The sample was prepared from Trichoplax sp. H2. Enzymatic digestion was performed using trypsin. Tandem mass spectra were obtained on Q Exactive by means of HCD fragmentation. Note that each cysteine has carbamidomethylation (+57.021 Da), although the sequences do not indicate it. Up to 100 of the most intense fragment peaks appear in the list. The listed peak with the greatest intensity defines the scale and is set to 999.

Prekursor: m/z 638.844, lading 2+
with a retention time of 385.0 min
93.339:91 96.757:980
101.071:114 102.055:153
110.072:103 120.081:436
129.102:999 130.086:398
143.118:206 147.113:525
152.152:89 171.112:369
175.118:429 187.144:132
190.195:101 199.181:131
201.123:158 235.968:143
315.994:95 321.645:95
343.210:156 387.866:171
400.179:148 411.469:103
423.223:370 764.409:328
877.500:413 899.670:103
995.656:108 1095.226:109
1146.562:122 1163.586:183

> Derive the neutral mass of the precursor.
The value is 1275.673 Da, the product of (m/z − 1.00728) and 2.

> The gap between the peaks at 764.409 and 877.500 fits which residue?
A difference of 113.091 is observed; it matches leucine or isoleucine (L/I), residue mass 113.084.

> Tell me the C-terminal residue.
Lysine, K.

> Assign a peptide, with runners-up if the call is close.
LGNDLDLLFEK - 0.99

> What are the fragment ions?
| m/z | ion |
|---|---|
| 147.11 | y(1) |
| 423.22 | y(3) |
| 764.41 | y(6) |
| 877.50 | y(7) |
| 1163.59 | y(10) |
| 171.11 | b(2) |
| 400.18 | b(4) |
| 129.10 | y(1)-H2O |
| 130.09 | y(1)-NH3 |
| 1146.56 | y(10)-NH3 |
| 143.12 | a(2) |
| 102.06 | Imm-E |
| 120.08 | Imm-F |

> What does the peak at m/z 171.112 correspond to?
mz=171.112; ion=b(2); description=the first 2 residues (LG), charge 1+

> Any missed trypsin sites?
Missed cleavages: none.